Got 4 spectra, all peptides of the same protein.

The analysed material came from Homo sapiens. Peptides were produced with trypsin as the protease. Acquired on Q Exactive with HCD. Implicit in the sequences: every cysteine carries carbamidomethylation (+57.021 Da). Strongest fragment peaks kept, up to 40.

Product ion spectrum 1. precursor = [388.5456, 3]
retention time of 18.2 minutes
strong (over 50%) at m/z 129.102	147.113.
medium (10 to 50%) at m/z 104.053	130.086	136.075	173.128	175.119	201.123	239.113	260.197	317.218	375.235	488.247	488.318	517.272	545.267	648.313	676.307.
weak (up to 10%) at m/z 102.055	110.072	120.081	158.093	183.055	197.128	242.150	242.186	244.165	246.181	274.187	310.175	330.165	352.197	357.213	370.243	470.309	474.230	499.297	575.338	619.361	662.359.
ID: ERTSAMLTVR
Match probability: 0.99
Peak labels: 175.119 [y1], 274.187 [y2], 375.235 [y3], 488.318 [y4], 619.361 [y5], 474.230 [b4], 545.267 [b5], 676.307 [b6], 158.093 [y1-NH3], 470.309 [y4-H2O], 102.055 [a1], 517.272 [a5], 648.313 [a6], 104.053 [immonium M]

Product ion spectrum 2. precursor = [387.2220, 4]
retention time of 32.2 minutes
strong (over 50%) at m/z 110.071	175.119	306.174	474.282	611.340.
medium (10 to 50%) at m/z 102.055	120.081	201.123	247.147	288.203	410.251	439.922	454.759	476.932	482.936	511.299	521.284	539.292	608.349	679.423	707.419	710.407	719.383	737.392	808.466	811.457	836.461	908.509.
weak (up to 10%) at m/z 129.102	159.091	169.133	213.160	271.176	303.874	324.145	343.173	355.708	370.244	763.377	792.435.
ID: VEGRPVPTVHWLR
Match probability: 0.99
Peak labels: 175.119 [y1], 288.203 [y2], 474.282 [y3], 611.340 [y4], 306.174 [y4(2+)], 710.407 [y5], 355.708 [y5(2+)], 811.457 [y6], 908.509 [y7], 454.759 [y7(2+)], 439.922 [y11(3+)], 482.936 [y12(3+)], 539.292 [b5], 836.461 [b8], 271.176 [y2-NH3], 521.284 [b5-H2O], 201.123 [a2], 511.299 [a5], 808.466 [a8], 324.145 [int. HW], 343.173 [int. EGR], 410.251 [int. GRPV], 102.055 [immonium E], 110.071 [immonium H], 159.091 [immonium W]

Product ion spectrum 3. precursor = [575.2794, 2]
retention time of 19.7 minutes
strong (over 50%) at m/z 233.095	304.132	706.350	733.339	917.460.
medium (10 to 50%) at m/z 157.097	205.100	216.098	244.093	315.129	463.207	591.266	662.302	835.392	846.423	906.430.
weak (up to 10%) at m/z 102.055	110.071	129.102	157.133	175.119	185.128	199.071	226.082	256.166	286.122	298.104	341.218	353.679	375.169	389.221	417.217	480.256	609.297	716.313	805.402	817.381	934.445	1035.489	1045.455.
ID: TMAIAAQGACR
Match probability: 0.99
Peak labels: 175.119 [y1], 463.207 [y4], 591.266 [y5], 662.302 [y6], 733.339 [y7], 846.423 [y8], 917.460 [y9], 233.095 [b2], 304.132 [b3], 417.217 [b4], 716.313 [y7-NH3], 286.122 [b3-H2O], 205.100 [a2], 389.221 [a4], 157.133 [int. AI-CO], 185.128 [int. AI], 256.166 [int. AIA]

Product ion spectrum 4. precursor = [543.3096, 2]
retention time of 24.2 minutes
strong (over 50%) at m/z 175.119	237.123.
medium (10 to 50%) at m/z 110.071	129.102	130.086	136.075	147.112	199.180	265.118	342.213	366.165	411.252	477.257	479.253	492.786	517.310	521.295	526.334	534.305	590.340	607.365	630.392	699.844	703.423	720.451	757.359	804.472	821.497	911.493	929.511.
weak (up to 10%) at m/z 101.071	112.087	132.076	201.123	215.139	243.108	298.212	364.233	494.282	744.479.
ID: TYTLIYRR
Match probability: 0.99
Peak labels: 175.119 [y1], 494.282 [y3], 607.365 [y4], 720.451 [y5], 821.497 [y6], 411.252 [y6(2+)], 492.786 [y7(2+)], 265.118 [b2], 366.165 [b3], 479.253 [b4], 911.493 [b7], 477.257 [y3-NH3], 590.340 [y4-NH3], 703.423 [y5-NH3], 804.472 [y6-NH3], 237.123 [a2], 534.305 [precursor-H2O(2+)], 215.139 [int. TL], 112.087 [immonium R-NH3], 136.075 [immonium Y]

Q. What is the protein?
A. Obscurin (OBSCN, Q5VST9).